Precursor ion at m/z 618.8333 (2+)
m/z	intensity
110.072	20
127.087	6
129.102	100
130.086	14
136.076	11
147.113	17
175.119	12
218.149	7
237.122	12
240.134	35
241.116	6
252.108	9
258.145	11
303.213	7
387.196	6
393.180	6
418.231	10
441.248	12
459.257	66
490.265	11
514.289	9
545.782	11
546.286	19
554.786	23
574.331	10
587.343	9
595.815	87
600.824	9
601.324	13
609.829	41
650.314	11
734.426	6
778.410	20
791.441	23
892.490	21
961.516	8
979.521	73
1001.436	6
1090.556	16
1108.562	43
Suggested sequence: KESTGFKPGSAK 0.99
PTMs: none; Elemental formula: C54H89N15O18; Calculated monoisotopic mass: 1235.6510 Da; Precursor error: +0.8 ppm; Matched intensity: 70%; Precursor neutral mass: 1235.652 Da
Peaks accounted for:
ion	m/z
y1-H2O+	129.102
y10+	979.521
y5+	459.257
y11+	1108.562
precursor-H2O++	609.829
b2-H2O+	240.134
y11++	554.786
y8+	791.441
y9+	892.490
b7+	778.410
y1+	147.113
b11+	1090.556
y1-NH3+	130.086
y5-H2O+	441.248
b11++	545.782
y10++	490.265
b6+	650.314
b2+	258.145
y10-H2O+	961.516
y2+	218.149
y7+	734.426
int. STGF	393.180
b2-NH3+	241.116

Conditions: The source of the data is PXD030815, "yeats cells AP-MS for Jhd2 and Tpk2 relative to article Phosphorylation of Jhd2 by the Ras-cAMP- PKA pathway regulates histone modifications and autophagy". Sampled organism(s): Saccharomyces cerevisiae. Sample conditions: material: affinity-purified protein complexes from cell lysate; medium: YPD rich medium; time: grown to OD600 1.0; extract: anti-FLAG or IgG bead affinity purification, on-bead trypsin digest. The protein sample was treated with trypsin for digestion. Precursors were fragmented using HCD; instrument: Q Exactive HF.